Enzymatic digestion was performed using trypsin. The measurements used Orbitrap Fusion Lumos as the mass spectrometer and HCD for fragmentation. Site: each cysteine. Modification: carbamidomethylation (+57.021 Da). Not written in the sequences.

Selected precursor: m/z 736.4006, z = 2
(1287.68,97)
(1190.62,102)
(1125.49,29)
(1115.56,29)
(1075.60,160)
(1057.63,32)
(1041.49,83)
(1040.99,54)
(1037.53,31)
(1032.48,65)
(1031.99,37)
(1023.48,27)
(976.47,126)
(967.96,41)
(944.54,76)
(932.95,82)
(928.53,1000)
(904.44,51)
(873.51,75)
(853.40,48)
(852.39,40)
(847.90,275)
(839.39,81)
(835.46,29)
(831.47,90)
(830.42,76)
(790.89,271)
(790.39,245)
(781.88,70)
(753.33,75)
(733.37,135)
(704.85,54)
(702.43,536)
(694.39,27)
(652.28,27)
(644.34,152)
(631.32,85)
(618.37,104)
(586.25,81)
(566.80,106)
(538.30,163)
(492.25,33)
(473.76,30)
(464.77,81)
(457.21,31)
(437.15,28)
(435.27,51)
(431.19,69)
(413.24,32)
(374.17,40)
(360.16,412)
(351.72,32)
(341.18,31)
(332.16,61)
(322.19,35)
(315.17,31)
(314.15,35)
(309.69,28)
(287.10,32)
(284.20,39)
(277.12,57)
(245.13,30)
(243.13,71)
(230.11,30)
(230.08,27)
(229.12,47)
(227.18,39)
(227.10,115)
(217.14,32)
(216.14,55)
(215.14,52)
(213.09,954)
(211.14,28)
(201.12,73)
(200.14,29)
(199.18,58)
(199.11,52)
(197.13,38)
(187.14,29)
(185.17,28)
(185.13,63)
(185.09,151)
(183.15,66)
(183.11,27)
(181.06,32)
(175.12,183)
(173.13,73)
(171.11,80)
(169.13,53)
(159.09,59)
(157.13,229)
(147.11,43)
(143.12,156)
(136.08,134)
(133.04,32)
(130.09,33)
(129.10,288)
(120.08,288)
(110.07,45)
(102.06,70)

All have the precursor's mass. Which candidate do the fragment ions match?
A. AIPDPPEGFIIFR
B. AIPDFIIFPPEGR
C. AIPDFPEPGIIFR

C fits best.

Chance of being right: 99%
Annotation:
- 102.06: Imm-E
- 120.08: Imm-F
- 157.13: a2
- 175.12: y1
- 185.13: b2
- 322.19: y2
- 351.72: y6^2
- 360.16: int(PDF)
- 374.17: int(FPE)
- 435.27: y3
- 457.21: int(PDFP)
- 464.77: y8^2
- 538.30: y9^2
- 586.25: int(PDFPE)
- 644.34: y11^2
- 702.43: y6
- 831.47: y7
- 928.53: y8
- 1037.53: b10
- 1075.60: y9
- 1190.62: y10
- 1287.68: y11
Likely also present: AVLELAGINDILTK (2+, m/z 735.43): y1 147.11, b2 171.11, b3 284.20, b4 413.24, y8 873.51, y9 944.54, y10 1057.63